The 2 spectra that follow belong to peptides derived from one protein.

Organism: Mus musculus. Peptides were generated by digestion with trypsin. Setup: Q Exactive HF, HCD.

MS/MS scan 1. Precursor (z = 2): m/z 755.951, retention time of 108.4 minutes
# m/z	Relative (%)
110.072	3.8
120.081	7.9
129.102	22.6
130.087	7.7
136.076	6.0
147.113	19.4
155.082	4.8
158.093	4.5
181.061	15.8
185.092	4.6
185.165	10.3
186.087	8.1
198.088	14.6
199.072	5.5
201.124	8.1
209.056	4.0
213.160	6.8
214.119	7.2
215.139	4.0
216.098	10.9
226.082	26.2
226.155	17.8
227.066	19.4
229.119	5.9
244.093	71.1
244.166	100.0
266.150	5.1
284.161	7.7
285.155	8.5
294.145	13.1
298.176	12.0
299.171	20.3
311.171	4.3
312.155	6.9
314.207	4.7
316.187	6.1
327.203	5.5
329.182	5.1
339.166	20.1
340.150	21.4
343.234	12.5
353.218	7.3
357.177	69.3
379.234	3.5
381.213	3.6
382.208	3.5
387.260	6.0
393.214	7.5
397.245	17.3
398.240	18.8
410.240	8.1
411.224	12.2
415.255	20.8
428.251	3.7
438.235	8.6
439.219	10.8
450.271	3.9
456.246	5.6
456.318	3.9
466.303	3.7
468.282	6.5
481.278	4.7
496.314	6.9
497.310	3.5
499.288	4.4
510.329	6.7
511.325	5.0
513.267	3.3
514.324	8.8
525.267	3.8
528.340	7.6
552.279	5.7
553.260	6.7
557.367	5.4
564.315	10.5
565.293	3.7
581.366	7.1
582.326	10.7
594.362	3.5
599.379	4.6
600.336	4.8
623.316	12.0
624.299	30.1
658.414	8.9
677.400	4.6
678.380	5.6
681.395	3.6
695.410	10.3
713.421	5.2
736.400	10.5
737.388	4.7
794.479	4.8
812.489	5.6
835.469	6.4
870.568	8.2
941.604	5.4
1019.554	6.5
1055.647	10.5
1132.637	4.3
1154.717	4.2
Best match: QDLVNAIVTTLVPK
Certainty: near certain
Peak annotations: {"y(1)-H2O": 129.102, "y(1)-NH3": 130.087, "y(1)": 147.113, "int NA-CO": 158.093, "int LV-CO": 185.165, "int NA": 186.087, "int VT": 201.124, "int LV": 213.160, "int VN": 214.119, "int TL": 215.139, "a(2)": 216.098, "b(2)-H2O": 226.082, "y(2)-H2O": 226.155, "b(2)-NH3": 227.066, "int DL": 229.119, "b(2)": 244.093, "y(2)": 244.166, "int VNA": 285.155, "int TTL-H2O": 298.176, "int NAI": 299.171, "int IVT": 314.207, "int TTL": 316.187, "int LVN": 327.203, "a(3)": 329.182, "b(3)-H2O": 339.166, "b(3)-NH3": 340.150, "y(3)": 343.234, "b(3)": 357.177, "int LVNA": 398.240, "int IVTT": 415.255, "a(4)": 428.251, "b(4)-H2O": 438.235, "b(4)-NH3": 439.219, "b(4)": 456.246, "y(4)": 456.318, "b(5)-H2O": 552.279, "b(5)-NH3": 553.260, "y(5)": 557.367, "b(6)-H2O": 623.316, "b(6)-NH3": 624.299, "y(6)": 658.414, "b(7)-H2O": 736.400, "b(7)-NH3": 737.388, "b(8)-H2O": 835.469, "y(8)": 870.568, "y(9)": 941.604, "y(10)": 1055.647, "y(11)": 1154.717}

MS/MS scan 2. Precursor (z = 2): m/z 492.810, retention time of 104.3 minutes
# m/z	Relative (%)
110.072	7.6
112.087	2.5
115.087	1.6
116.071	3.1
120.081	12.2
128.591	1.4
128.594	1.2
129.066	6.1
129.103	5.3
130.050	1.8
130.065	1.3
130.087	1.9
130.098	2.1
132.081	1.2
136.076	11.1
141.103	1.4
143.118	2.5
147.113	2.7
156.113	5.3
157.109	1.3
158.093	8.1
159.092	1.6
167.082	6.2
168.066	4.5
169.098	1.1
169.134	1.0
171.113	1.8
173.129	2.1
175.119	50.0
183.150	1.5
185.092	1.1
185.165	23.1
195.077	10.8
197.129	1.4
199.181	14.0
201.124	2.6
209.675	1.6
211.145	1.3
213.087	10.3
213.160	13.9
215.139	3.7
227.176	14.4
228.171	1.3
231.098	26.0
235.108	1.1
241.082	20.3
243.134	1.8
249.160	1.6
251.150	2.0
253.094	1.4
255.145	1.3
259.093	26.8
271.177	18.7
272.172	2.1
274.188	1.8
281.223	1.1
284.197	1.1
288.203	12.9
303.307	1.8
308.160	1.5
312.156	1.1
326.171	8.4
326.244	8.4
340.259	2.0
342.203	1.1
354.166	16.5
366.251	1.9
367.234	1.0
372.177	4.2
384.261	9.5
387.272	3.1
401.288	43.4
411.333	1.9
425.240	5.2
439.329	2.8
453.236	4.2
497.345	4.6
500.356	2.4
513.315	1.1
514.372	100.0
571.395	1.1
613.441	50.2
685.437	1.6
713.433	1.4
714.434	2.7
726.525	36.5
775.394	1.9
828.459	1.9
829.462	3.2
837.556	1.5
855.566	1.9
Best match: EELVILLR
Certainty: near certain
Peak annotations: {"immonium R-NH3": 112.087, "y(1)-H2O": 157.109, "y(1)-NH3": 158.093, "y(1)": 175.119, "int LV-CO": 185.165, "int IL-CO": 199.181, "int LV": 213.160, "int EL-CO": 215.139, "int IL": 227.176, "a(2)": 231.098, "b(2)-H2O": 241.082, "int EL": 243.134, "b(2)": 259.093, "y(2)-NH3": 271.177, "y(2)": 288.203, "int LVI": 326.244, "int ILL": 340.259, "int ELV": 342.203, "b(3)-H2O": 354.166, "b(3)": 372.177, "y(3)-NH3": 384.261, "y(3)": 401.288, "int LVIL": 439.329, "b(4)-H2O": 453.236, "y(4)-NH3": 497.345, "y(4)": 514.372, "y(5)": 613.441, "y(6)": 726.525, "y(7)-H2O": 837.556, "y(7)": 855.566}

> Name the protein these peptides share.
BPI fold-containing family B member 1 (Bpifb1, Q61114).

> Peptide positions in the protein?
QDLVNAIVTTLVPK (285-298), EELVILLR (299-306).

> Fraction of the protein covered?
The peptides cover 22 of the 474 residues, i.e. 5%.